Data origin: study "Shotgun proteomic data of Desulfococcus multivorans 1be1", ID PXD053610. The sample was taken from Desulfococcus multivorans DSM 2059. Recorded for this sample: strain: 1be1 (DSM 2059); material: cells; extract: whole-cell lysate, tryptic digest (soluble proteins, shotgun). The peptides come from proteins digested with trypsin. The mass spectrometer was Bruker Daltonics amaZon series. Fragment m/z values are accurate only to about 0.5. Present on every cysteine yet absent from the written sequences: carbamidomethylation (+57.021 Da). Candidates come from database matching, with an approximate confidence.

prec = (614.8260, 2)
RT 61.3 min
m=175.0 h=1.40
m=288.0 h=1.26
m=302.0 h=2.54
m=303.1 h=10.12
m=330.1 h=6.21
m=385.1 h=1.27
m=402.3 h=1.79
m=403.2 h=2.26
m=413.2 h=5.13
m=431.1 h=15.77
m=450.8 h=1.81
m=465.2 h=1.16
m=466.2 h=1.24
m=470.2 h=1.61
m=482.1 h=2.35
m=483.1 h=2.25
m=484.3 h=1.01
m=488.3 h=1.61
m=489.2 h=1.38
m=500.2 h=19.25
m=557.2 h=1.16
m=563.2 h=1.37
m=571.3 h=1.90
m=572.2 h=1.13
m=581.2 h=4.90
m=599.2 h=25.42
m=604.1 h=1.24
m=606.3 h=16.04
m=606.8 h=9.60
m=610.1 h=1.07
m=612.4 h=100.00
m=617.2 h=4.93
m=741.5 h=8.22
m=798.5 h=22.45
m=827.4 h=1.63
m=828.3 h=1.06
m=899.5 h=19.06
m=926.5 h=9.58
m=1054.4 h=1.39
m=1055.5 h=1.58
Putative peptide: DDVTGEPLVQR
Estimated confidence: 99%
Elemental formula: C51H85N15O20
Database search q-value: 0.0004
Protein's organism: Desulfococcus multivorans
Order taken from the database: P7-L8, Q10-R11
Annotated peaks: 302.0: a3, 303.1: y2, 330.1: b3, 402.3: y3, 403.2: a4, 413.2: b4-H2O, 431.1: b4, 470.2: b5-H2O, 488.3: b5, 500.2: y9++, 599.2: b6-H2O, 612.4: y5, 617.2: b6, 741.5: y6, 798.5: y7, 827.4: b8, 828.3: b8 isotope, 899.5: y8, 926.5: b9